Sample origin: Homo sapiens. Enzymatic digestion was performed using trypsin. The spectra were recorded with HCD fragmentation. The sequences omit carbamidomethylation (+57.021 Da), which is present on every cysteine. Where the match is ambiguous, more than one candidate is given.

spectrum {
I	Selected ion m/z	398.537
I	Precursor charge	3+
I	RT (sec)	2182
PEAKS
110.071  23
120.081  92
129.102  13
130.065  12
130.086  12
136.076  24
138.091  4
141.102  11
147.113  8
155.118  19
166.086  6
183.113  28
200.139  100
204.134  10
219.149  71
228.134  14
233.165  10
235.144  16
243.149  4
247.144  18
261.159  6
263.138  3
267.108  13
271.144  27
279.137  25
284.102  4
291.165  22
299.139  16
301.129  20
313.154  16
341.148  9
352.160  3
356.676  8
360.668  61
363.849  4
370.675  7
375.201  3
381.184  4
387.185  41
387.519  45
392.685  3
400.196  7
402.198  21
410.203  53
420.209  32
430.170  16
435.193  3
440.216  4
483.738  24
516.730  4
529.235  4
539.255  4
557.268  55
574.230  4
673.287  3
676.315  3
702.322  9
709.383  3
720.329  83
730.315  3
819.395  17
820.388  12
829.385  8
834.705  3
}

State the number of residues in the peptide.
Number of residues: 10.

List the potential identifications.
NLFVYHESGK
Assignment confidence: confident, 99%

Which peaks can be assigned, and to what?
147.113: y1+, 204.134: y2+, 291.165: y3+, 420.209: y4+, 557.268: y5+, 279.137: y5++, 720.329: y6+, 360.668: y6++, 819.395: y7+, 410.203: y7++, 483.738: y8++, 228.134: b2+, 375.201: b3+, 129.102: y1-H2O+, 130.086: y1-NH3+, 402.198: y4-H2O+, 539.255: y5-H2O+, 702.322: y6-H2O+, 352.160: y6-NH3++, 200.139: a2+, 219.149: internal-FV-CO, 233.165: internal-LF-CO, 235.144: internal-VY-CO, 247.144: internal-FV, 261.159: internal-LF, 263.138: internal-VY, 267.108: internal-HE, 301.129: internal-YH, 400.196: internal-VYH, 430.170: internal-YHE, 110.071: immonium H, 120.081: immonium F, 136.076: immonium Y

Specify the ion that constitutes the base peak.
That's a2+ at m/z 200.139, in other words the first 2 residues (NL), charge 1+, minus CO.